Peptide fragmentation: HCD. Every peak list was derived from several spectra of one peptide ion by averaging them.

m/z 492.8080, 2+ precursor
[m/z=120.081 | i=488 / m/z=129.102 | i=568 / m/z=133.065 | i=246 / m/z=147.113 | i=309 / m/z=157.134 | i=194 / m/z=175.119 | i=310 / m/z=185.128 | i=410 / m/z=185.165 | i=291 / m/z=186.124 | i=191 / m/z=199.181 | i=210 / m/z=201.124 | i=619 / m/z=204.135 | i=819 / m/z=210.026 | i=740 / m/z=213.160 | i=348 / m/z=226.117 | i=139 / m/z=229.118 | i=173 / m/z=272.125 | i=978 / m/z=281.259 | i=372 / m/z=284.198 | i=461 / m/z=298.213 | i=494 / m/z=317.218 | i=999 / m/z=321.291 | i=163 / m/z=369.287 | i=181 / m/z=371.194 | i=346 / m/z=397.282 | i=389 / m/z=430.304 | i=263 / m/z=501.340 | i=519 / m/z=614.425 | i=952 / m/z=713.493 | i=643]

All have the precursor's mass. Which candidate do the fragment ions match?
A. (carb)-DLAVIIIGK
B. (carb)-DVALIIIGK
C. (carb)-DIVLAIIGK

Choose C, (carb)-DIVLAIIGK. Matched b and y ion counts: 6 for A, 4 for B and 9 for C.

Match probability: 99%
Assigned peaks:
317.218 → y3
272.125 → b2
614.425 → y6
204.135 → y2
713.493 → y7
129.102 → y1-18
501.340 → y5
298.213 → int. LAI
284.198 → int. VLA
185.128 → int. LA
397.282 → int. IVLA
213.160 → int. IV
371.194 → b3
147.113 → y1
185.165 → int. IV-28
430.304 → y4
157.134 → int. LA-28
186.124 → y2-18